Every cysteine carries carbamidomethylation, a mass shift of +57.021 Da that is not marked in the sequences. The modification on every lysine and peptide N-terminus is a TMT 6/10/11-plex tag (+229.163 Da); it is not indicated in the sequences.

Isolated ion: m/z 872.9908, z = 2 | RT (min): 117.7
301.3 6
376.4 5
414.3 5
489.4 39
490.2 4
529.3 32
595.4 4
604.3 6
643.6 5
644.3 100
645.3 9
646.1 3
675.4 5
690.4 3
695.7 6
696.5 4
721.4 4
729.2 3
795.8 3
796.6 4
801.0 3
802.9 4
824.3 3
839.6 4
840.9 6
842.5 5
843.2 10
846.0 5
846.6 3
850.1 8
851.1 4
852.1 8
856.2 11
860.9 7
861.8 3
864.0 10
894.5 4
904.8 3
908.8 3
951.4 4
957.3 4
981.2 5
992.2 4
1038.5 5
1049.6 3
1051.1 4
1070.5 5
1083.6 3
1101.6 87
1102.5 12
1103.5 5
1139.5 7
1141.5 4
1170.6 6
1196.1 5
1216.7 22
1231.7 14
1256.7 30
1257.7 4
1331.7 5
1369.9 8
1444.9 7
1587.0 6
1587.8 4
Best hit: ALDDPESLADLK (high)
Modifications: only the fixed ones; Monoisotopic mass: 1743.9660 Da; Intensity explained: 67%; Protein match: GTP-binding protein YPTM1 (PAPYR_11336, A0ABQ8U6T4); Protein positions: 146-157; Organism: Paratrimastix pyriformis; Measured neutral mass: 1743.967 Da; Termini: one end was not made by the enzyme; Order taken from the database: P5-L8
Identified fragments:
376.4	y_1
489.4	y_2
604.3	y_3
675.4	y_4
1101.6	y_8
1216.7	y_9
1331.7	y_10
1444.9	y_11
301.3	b_1
414.3	b_2
529.3	b_3
644.3	b_4
1070.5	b_8
1141.5	b_9
1256.7	b_10
1369.9	b_11
1083.6	y_8-18
842.5	a_6
864.0	prec-18^2
490.2	y_2 iso1
645.3	b_4 iso1
1102.5	y_8 iso1
1257.7	b_10 iso1

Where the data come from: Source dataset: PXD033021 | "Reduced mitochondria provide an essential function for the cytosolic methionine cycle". Species sampled: Paratrimastix pyriformis. Sample conditions: material: cells; tmt channels: differential centrifugation subcellular fractions (LOPIT). The digestion used trypsin. Fragmentation was carried out by CID, with Orbitrap Fusion as the instrument. The fragment scans are low resolution (about ±0.5 m/z).